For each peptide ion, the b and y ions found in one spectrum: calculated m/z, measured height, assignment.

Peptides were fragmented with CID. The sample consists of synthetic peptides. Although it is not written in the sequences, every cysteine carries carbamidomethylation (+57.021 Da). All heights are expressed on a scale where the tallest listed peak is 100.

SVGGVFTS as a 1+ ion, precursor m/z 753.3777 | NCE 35
  301.151[6] b4
  354.166[31] y3
  400.219[68] b5
  453.234[5] y4
  510.256[6] y5
  547.287[68] b6
  567.277[65] y6
  648.335[100] b7

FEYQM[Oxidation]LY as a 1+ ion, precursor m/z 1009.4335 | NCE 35
  440.182[3] b3
  442.201[5] y3
  568.240[6] b4
  570.259[5] y4
  715.276[26] b5
  733.323[15] y5
  828.360[100] b6
  862.365[3] y6

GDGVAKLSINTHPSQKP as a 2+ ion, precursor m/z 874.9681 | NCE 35
  372.224[1] y3
  400.183[2] b5
  454.733[2] y8++
  459.256[1] y4
  511.275[1] y9++
  528.278[2] b6
  554.791[1] y10++
  556.309[16] y5
  597.317[1] b12++
  611.333[3] y11++
  641.362[10] b7
  675.380[6] y12++
  689.360[4] b14++
  693.368[8] y6
  710.899[8] y13++
  728.394[4] b8
  753.389[13] b15++
  788.944[27] y15++
  794.416[12] y7
  817.436[100] b16++
  841.478[6] b9
  908.458[5] y8
  955.521[1] b10
  1021.543[4] y9
  1056.568[4] b11
  1108.575[15] y10
  1193.627[32] b12
  1221.659[10] y11
  1349.754[2] y12
  1377.712[1] b14
  1505.771[4] b15
  1633.866[1] b16

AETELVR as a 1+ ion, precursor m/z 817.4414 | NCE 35
  302.135[3] b3
  387.271[19] y3
  431.177[3] b4
  516.314[6] y4
  544.261[9] b5
  617.362[100] y5
  643.330[4] b6
  746.404[1] y6

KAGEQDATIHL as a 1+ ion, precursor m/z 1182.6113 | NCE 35
  386.203[1] b4
  483.293[2] y4
  514.262[2] b5
  554.330[6] y5
  629.289[14] b6
  669.357[4] y6
  700.326[12] b7
  797.415[6] y7
  801.374[15] b8
  914.458[100] b9
  926.458[2] y8
  983.479[26] y9
  1051.517[96] b10
  1054.516[18] y10

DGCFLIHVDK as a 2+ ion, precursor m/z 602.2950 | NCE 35
  262.140[8] y2
  333.086[14] b3
  361.208[12] y3
  471.729[1] b8++
  480.155[11] b4
  498.267[46] y4
  516.271[20] y8++
  529.242[3] b9++
  544.781[86] y9++
  593.239[100] b5
  611.351[24] y5
  706.323[11] b6
  724.435[31] y6
  843.382[13] b7
  871.504[36] y7
  942.450[18] b8
  1031.534[2] y8
  1057.477[15] b9

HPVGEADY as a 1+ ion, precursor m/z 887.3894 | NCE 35
  334.187[4] b3
  368.145[3] y3
  391.209[1] b4
  497.188[2] y4
  520.251[4] b5
  554.209[5] y5
  591.289[10] b6
  653.278[100] y6
  706.315[27] b7
  750.330[87] y7

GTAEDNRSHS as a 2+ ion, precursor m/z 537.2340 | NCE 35
  159.076[2] b2
  243.109[2] y2
  330.141[2] y3
  358.160[5] y6++
  359.156[3] b4
  416.183[4] b8++
  422.681[4] y7++
  458.199[24] y8++
  474.183[11] b5
  484.713[100] b9++
  508.723[7] y9++
  600.285[24] y5
  715.312[14] y6
  744.327[7] b7
  831.359[10] b8
  844.354[8] y7
  915.391[7] y8

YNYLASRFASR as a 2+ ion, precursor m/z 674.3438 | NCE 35
  262.151[14] y2
  278.114[100] b2
  333.188[5] y3
  362.198[9] y6++
  434.719[5] b7++
  441.177[64] b3
  454.259[14] y8++
  480.257[55] y4
  535.791[41] y9++
  554.261[9] b4
  592.812[18] y10++
  625.298[9] b5
  636.358[14] y5
  723.390[9] y6
  794.427[14] y7
  868.431[32] b7
  907.511[14] y8
  1015.500[9] b8
  1070.574[5] y9
  1086.537[27] b9
  1173.569[50] b10

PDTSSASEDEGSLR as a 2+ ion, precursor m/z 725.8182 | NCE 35
  213.087[5] b2
  288.203[2] y2
  314.135[13] b3
  375.235[3] y3
  401.167[5] b4
  432.257[16] y4
  488.199[6] b5
  559.236[7] b6
  561.299[36] y5
  619.778[4] y12++
  646.268[3] b7
  676.326[27] y6
  677.292[7] y13++
  775.310[4] b8
  805.369[29] y7
  890.337[20] b9
  892.401[100] y8
  963.438[52] y9
  1019.380[5] b10
  1050.470[41] y10
  1137.502[27] y11
  1163.433[2] b12
  1238.550[24] y12
  1276.518[2] b13
  1353.576[8] y13

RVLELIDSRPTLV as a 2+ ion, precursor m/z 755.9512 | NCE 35
  429.271[3] y4
  498.303[5] b4
  541.819[5] b9++
  611.388[7] b5
  628.366[2] y11++
  640.870[1] b11++
  672.404[92] y6
  697.412[10] b12++
  724.472[9] b6
  787.431[2] y7
  839.499[100] b7
  900.515[1] y8
  926.531[1] b8
  1013.599[4] y9
  1255.726[1] y11
  1354.794[1] y12

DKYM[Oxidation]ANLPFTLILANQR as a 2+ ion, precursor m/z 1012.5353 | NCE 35
  407.193[1] b3
  417.220[3] y3
  488.258[6] y4
  554.228[1] b4
  601.342[12] y5
  625.265[3] b5
  714.426[9] y6
  739.308[2] b6
  827.510[6] y7
  852.392[11] b7
  890.974[2] y15++
  928.557[7] y8
  949.445[1] b8
  955.022[9] y16++
  1075.626[3] y9
  1096.513[1] b9
  1172.679[100] y10
  1197.561[1] b10
  1285.763[14] y11
  1310.645[2] b11
  1399.806[12] y12
  1423.729[4] b12
  1470.843[8] y13
  1536.813[3] b13
  1607.850[2] b14
  1617.878[3] y14